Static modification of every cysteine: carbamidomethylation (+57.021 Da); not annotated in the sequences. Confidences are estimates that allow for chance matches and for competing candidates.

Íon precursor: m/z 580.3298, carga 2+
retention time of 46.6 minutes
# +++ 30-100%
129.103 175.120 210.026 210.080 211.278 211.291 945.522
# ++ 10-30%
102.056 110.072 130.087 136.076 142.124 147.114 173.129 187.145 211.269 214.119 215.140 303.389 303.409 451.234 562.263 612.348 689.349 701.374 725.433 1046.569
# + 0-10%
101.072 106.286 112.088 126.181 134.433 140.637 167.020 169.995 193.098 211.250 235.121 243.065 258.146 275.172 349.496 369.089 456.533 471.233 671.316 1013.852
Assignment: ITGYIEHAKK (near certain, 99%)
Chemical formula: C53H86N14O15; Matched intensity: 34%; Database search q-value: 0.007; Source protein: Multifunctional fusion protein (P5CDh1, Q8T3P0); Precursor neutral mass: 1158.645 Da; Order not shown by the fragments: G3-Y4, E6-K9
Peaks accounted for:
E immonium	102.056
H immonium	110.072
y1-18	129.103
y1-17	130.087
Y immonium	136.076
y1	147.114
a2	187.145
b2	215.140
internal IEHA	451.234
y5	612.348
y6	725.433
y8	945.522
y9	1046.569

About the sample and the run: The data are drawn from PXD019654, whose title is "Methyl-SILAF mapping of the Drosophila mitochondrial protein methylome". Organism: Drosophila melanogaster. Protease for the digest: trypsin. Frag. method: HCD.